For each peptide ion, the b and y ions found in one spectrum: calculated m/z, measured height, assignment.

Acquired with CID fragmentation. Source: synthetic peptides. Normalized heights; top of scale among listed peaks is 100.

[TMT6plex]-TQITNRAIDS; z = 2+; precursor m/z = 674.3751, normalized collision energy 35
621.854	100 = b9^2+
472.280	7 = b6^2+
572.361	6 = b3
507.798	5 = b7^2+
564.340	5 = b8^2+
459.276	3 = b2
331.218	2 = b1
776.390	2 = y7
787.451	2 = b5
889.474	2 = y8
1017.532	2 = y9

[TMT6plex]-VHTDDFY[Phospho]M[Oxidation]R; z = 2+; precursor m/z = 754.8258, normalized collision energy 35
682.372	100 = b4
797.399	86 = b5
712.252	59 = y4
827.279	56 = y5
329.239	28 = b1
1180.413	26 = y8
466.298	15 = b2
1043.354	13 = y7
942.306	9 = y6
567.345	7 = b3
594.252	6 = b7^2+
944.468	6 = b6
1334.533	6 = b8
590.710	4 = y8^2+
667.770	4 = b8^2+
1187.497	4 = b7
565.184	3 = y3
472.737	1 = b6^2+
522.181	1 = y7^2+

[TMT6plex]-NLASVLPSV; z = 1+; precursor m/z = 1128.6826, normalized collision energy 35
827.519	100 = b6
714.435	37 = b5
615.366	12 = b4
528.334	8 = b3
457.297	4 = b2
1011.604	4 = b8
924.572	2 = b7
344.213	1 = b1

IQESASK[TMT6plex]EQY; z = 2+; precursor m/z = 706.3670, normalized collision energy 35
616.294	100 = b6
883.472	53 = y5
973.552	47 = b7
1170.584	46 = y8
1041.541	34 = y7
1102.594	34 = b8
796.440	20 = y4
954.509	20 = y6
242.150	14 = b2
371.193	13 = b3
585.796	13 = y8^2+
649.825	13 = y9^2+
529.262	10 = b5
310.140	8 = y2
551.801	8 = b8^2+
477.758	7 = y6^2+
487.279	7 = b7^2+
439.182	6 = y3
458.225	4 = b4
521.274	1 = y7^2+

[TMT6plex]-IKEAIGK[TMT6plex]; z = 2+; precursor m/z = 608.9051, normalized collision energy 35
746.461	100 = y5
376.276	71 = y1
471.349	59 = b2
600.392	33 = b3
841.534	22 = b6
546.381	10 = y3
671.429	1 = b4

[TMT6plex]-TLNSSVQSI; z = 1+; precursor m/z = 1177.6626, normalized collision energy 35
959.536	100 = b7
831.477	65 = b6
1046.568	56 = b8
732.409	54 = b5
558.345	19 = b3
645.377	19 = b4
444.302	8 = b2
847.452	2 = y8
331.218	1 = b1

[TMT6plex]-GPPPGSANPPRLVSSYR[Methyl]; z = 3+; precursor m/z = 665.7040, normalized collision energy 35
854.960	100 = y16^2+
903.989	61 = b16^2+
907.484	39 = b8
806.434	37 = y15^2+
822.457	36 = b15^2+
629.349	30 = b11^2+
757.907	30 = y14^2+
287.192	20 = b1
544.814	20 = y9^2+
738.414	18 = y6
635.371	15 = b5
793.441	13 = b7
722.403	11 = b6
352.198	9 = y2
384.244	9 = b2
637.354	9 = y11^2+
625.330	8 = y5
735.425	7 = b13^2+
778.941	7 = b14^2+
526.262	6 = y4
709.381	5 = y13^2+
439.230	3 = y3
601.836	3 = y10^2+
685.891	3 = b12^2+
189.135	2 = y1
496.288	2 = y8^2+
680.870	2 = y12^2+
1088.621	2 = y9
1101.589	2 = b10
447.761	1 = y7^2+
481.297	1 = b3
578.350	1 = b4

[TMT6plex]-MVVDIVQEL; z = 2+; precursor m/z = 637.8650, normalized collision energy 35
886.527	100 = b6
787.459	51 = b5
1014.586	49 = b7
389.203	21 = y3
488.271	13 = y4
261.145	10 = y2
559.348	10 = b3
674.374	5 = b4
716.383	5 = y6

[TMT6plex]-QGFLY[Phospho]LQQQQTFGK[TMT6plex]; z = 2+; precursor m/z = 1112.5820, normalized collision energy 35
1065.589	100 = y7
1031.516	92 = b6
918.432	73 = b5
1159.575	67 = b7
675.403	62 = b4
1193.648	61 = y8
1306.732	59 = y9
937.530	58 = y6
376.276	53 = y1
809.472	53 = y5
681.413	50 = y4
580.366	48 = y3
433.297	45 = y2
562.319	45 = b3
1287.634	45 = b8
1415.692	42 = b9
1549.761	40 = y10
1866.935	31 = y13
1543.751	29 = b10
1848.888	24 = b13
358.229	20 = b1
1662.845	20 = y11
933.971	19 = y13^2+
1809.914	15 = y12
831.926	14 = y11^2+
415.250	13 = b2
1791.867	12 = b12
905.461	11 = y12^2+
1644.798	11 = b11
653.869	7 = y9^2+
775.384	7 = y10^2+
533.298	2 = y7^2+
597.327	2 = y8^2+

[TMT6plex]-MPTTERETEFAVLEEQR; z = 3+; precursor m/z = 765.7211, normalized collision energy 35
967.976	100 = y16^2+
996.993	94 = b15^2+
932.472	39 = b14^2+
811.408	36 = b12^2+
867.950	31 = b13^2+
652.821	30 = b9^2+
1061.022	30 = b16^2+
303.178	26 = y2
726.356	26 = b10^2+
361.211	24 = b1
991.521	22 = y8
473.255	20 = b6^2+
674.347	17 = y5
753.881	16 = y12^2+
432.220	15 = y3
844.452	14 = y7
561.263	13 = y4
789.401	11 = b5
868.926	11 = y14^2+
675.830	7 = y11^2+
1221.611	7 = y10
537.776	6 = b7^2+
560.785	6 = y9^2+
773.415	6 = y6
660.359	5 = b4
559.311	3 = b3
919.450	3 = y15^2+
945.503	3 = b6
1120.563	3 = y9
611.309	2 = y10^2+
1350.654	2 = y11
422.730	1 = y7^2+
458.263	1 = b2
496.264	1 = y8^2+
588.300	1 = b8^2+
818.402	1 = y13^2+
1074.545	1 = b7

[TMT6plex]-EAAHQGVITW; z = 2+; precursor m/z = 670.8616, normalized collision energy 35
461.751	100 = b7^2+
518.297	71 = y4
412.217	42 = b6^2+
568.817	31 = b9^2+
638.346	21 = b4
383.706	12 = b5^2+
922.494	12 = b7
766.405	9 = b5
1035.578	8 = b8
306.145	7 = y2
501.287	7 = b3
703.377	3 = y6
823.426	3 = b6
419.229	2 = y3
430.250	2 = b2
840.436	2 = y7
205.097	1 = y1
359.213	1 = b1
575.319	1 = y5

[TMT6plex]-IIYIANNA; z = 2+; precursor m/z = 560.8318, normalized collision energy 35
732.486	100 = b4
803.523	59 = b5
619.402	30 = b3
917.566	25 = b6
456.338	21 = b2
389.178	15 = y4
502.262	12 = y5
318.141	10 = y3
204.098	7 = y2
665.325	7 = y6
343.254	4 = b1
778.409	1 = y7

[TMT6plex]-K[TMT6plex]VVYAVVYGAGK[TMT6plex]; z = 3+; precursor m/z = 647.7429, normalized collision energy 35
609.405	100 = b7^2+
559.871	55 = b6^2+
561.356	52 = y4
719.447	35 = b9^2+
724.419	32 = y5
690.936	30 = b8^2+
754.966	27 = b10^2+
433.297	22 = y2
510.336	19 = b5^2+
504.334	14 = y3
823.488	10 = y6
783.476	7 = b11^2+
376.276	5 = y1
474.818	4 = b4^2+
362.713	3 = y5^2+
393.286	3 = b3^2+
343.752	2 = b2^2+
628.366	2 = y10^2+
677.900	2 = y11^2+
922.556	2 = y7
1118.734	2 = b6
1217.802	2 = b7
587.428	1 = b1
1019.665	1 = b5
1156.656	1 = y9

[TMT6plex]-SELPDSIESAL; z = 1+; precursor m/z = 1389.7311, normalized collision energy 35
771.409	100 = b5
1100.567	69 = b8
1258.636	60 = b10
559.329	42 = b3
1187.599	41 = b9
971.525	35 = b7
858.441	29 = b6
446.245	24 = b2
831.409	9 = y8
944.494	6 = y9
656.382	3 = b4